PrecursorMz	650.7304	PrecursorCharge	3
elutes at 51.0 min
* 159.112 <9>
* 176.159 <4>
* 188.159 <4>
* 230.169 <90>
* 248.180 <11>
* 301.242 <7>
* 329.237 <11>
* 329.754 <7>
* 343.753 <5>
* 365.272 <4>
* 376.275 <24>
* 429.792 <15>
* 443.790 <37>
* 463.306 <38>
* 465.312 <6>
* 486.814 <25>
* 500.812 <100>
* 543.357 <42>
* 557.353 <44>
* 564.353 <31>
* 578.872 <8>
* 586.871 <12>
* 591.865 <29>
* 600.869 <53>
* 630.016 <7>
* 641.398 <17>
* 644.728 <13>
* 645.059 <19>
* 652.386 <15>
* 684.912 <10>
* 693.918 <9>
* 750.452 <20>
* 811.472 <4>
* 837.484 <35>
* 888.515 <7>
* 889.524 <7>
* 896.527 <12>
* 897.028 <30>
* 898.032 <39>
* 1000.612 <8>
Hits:
* (tmt)-VK(tmt)AENISVSTSK(tmt) - confident
Mods: a TMT 6/10/11-plex tag on the N-terminus, a TMT 6/10/11-plex tag on K2 and a TMT 6/10/11-plex tag on K12; Theoretical neutral mass: 1949.1766 Da; Mass error: -3.7 ppm; Share of listed intensity explained: 69%; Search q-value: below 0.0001; Order taken from the database: A3-E4, V8-S9
What each peak is:
* 159.112 <9> [?]
* 176.159 <4> [?]
* 188.159 <4> [?]
* 230.169 <90> [cleaved tag]
* 248.180 <11> [?]
* 301.242 <7> [a_1]
* 329.237 <11> [b_1]
* 329.754 <7> [?]
* 343.753 <5> [b_2^2]
* 365.272 <4> [?]
* 376.275 <24> [y_1]
* 429.792 <15> [?]
* 443.790 <37> [b_4^2]
* 463.306 <38> [y_2]
* 465.312 <6> [?]
* 486.814 <25> [?]
* 500.812 <100> [b_5^2]
* 543.357 <42> [?]
* 557.353 <44> [b_6^2]
* 564.353 <31> [y_3]
* 578.872 <8> [?]
* 586.871 <12> [?]
* 591.865 <29> [b_7-H2O^2]
* 600.869 <53> [b_7^2]
* 630.016 <7> [?]
* 641.398 <17> [b_8-H2O^2]
* 644.728 <13> [parent-H2O^3]
* 645.059 <19> [parent-NH3^3]
* 652.386 <15> [?]
* 684.912 <10> [b_9-H2O^2]
* 693.918 <9> [b_9^2]
* 750.452 <20> [y_5]
* 811.472 <4> [y_11^2]
* 837.484 <35> [y_6]
* 888.515 <7> [?]
* 889.524 <7> [?]
* 896.527 <12> [?]
* 897.028 <30> [?]
* 898.032 <39> [?]
* 1000.612 <8> [b_5]

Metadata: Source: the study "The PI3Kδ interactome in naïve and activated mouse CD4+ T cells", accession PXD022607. The sample originates from Mus musculus. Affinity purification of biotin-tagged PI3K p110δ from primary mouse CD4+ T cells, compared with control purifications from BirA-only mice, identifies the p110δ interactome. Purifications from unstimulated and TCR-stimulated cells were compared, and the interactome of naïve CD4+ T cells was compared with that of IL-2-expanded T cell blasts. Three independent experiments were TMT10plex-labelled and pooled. Experimental condition: material: CD4+ T cell blasts; extract: streptavidin affinity purification; mixed: p110δ-AviTag vs control pull-down, unstimulated vs TCR-stimulated. The protease here was trypsin. The peptide ions were fragmented by HCD; the mass spectrometer was Q Exactive Plus.